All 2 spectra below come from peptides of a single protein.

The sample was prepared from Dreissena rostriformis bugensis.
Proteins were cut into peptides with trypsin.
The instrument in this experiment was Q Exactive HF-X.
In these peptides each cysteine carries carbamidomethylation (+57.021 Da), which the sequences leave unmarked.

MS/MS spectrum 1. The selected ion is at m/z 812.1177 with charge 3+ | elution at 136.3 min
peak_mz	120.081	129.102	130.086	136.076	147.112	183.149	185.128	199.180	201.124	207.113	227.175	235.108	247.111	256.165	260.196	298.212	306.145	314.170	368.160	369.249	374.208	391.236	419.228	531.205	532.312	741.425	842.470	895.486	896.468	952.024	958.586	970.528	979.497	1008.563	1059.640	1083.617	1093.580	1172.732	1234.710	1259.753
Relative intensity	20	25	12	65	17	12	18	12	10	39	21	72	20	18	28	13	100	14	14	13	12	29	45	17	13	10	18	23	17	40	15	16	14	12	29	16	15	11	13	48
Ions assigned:
147.112  y1 +K
260.196  y2 +L
958.586  y9
1059.640  y10 +T
1172.732  y11 +I
1259.753  y12 +S
895.486  y17++
952.024  y18++ +L
1008.563  y19++ +I
235.108  b2 +YA
306.145  b3 +A
419.228  b4 +L
532.312  b5 +I
129.102  y1-H2O
130.086  y1-NH3
207.113  a2
391.236  a4
185.128  int(AL)
199.180  int(LI-CO)
201.124  int(LS)
227.175  int(LI)
256.165  int(AAL)
298.212  int(ALI)
369.249  int(AALI)
136.076  Y immonium
Ranked matches:
1. YAALILSDDNVSITGDKIATILK (0.99)

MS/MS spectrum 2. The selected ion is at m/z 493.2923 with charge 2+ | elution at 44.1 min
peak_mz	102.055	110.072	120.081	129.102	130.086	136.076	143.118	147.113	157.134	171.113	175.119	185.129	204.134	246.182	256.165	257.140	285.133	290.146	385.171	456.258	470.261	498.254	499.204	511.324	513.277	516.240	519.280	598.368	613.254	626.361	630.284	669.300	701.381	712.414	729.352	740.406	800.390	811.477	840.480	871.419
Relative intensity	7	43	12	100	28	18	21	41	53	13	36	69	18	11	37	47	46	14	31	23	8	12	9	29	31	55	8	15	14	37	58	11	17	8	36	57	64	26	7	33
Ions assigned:
147.113  y1 +K
246.182  y2 +V
456.258  b4
513.277  b5 +G
257.140  b5++
626.361  b6 +I
740.406  b7 +N
129.102  y1-H2O
130.086  y1-NH3
811.477  y8-H2O
598.368  a6
712.414  a7
Ranked matches:
1. RALDGINVK (0.99)

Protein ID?
Large ribosomal subunit protein P1 (DPMN_183119, A0A9D4DGM2, Dreissena polymorpha).

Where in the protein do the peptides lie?
YAALILSDDNVSITGDKIATILK (11-33), RALDGINVK (49-57).

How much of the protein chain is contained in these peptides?
A total of 32 of 116 residues (28%).